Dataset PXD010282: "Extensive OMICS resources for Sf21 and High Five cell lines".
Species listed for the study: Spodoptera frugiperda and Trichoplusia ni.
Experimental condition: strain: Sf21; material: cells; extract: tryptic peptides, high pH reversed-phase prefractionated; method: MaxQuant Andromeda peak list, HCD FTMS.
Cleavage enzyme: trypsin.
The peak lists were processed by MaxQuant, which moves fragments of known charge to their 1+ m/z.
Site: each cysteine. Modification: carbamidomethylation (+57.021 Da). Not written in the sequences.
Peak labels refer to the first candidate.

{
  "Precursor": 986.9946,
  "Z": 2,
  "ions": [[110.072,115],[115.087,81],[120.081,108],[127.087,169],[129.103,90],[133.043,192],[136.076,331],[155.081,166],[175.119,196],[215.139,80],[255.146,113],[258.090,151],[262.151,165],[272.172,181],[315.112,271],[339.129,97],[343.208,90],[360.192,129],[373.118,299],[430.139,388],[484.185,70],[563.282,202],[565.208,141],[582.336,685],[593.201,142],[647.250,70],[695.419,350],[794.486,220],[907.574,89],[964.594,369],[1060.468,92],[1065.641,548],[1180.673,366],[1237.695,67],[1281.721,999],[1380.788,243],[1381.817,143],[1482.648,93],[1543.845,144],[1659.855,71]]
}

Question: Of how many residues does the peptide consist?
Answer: Residues: 19.

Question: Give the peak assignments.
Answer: 175.119 is y1 +R, 272.172 is y2 +P, 343.208 is y3 +A, 582.336 is y6 +PAA, 695.419 is y7 +L, 794.486 is y8 +V, 907.574 is y9 +L, 964.594 is y10 +G, 1065.641 is y11 +T, 1180.673 is y12 +D, 1281.721 is y13 +T, 1380.788 is y14 +V, 1543.845 is y15 +Y, 155.081 is b2 +GP, 315.112 is b3 +C, 430.139 is b4 +D, 593.201 is b5 +Y, 255.146 is y2-NH3, 127.087 is a2, 565.208 is a5, 258.090 is internal-PC, 373.118 is internal-PCD, 133.043 is immonium C(cam), 136.076 is immonium Y

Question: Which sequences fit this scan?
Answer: GPCDYVTDTGLVLPAAAPR
Probability: 0.99

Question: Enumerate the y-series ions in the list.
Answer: y1, y2, y3, y6, y7, y8, y9, y10, y11, y12, y13, y14 and y15.